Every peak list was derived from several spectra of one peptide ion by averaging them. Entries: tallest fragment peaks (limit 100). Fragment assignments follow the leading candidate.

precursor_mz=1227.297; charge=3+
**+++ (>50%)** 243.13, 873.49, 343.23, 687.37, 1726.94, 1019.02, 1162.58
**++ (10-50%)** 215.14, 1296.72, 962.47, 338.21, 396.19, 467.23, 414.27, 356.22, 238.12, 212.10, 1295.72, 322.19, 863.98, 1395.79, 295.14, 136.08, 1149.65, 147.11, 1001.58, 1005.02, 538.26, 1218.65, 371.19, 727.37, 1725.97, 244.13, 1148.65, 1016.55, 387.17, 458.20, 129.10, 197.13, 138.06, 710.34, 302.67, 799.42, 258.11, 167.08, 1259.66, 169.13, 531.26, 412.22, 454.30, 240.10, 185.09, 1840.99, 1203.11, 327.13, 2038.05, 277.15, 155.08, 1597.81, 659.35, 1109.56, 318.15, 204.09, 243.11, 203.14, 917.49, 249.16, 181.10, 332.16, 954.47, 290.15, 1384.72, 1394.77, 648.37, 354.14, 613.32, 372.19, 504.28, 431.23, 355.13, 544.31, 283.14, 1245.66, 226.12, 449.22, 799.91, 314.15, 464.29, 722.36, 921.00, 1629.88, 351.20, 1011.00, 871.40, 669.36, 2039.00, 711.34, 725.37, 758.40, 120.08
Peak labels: 687.37 [y8] | 1019.02 [b18^2] | 1162.58 [y13] | 962.47 [b17^2] | 136.08 [immonium Y] | 1016.55 [b8] | 799.42 [b13^2] | 1259.66 [b23^2] | 1203.11 [b22^2] | 327.13 [internal PDGG] | 277.15 [b2] | 1597.81 [b13] | 1109.56 [b20-NH3^2] | 318.15 [internal PGY] | 203.14 [y2] | 917.49 [b7] | 249.16 [a2] | 504.28 [b4] | 431.23 [internal LPGY] | 1245.66 [b10] | 669.36 [y8-H2O] | 758.40 [y9]
ID: LYLNYLHVTQHNTPDGGIPTIGLPGYSAPSAGTAAL
Match probability: 0.90
Modified residues: none; Formula: C167H255N43O51; Calculated mass: 3678.8682 Da; Bond coverage: 13 of 35; Residues whose order the peaks leave open: L1-Y2, L3-N4, Y5-H7, T9-Q10, H11-T13, P14-G17, P19-G22, P24-S27, P29-A34, A35-L36

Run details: Taxonomy: Escherichia coli. MS2 fragmentation method: HCD.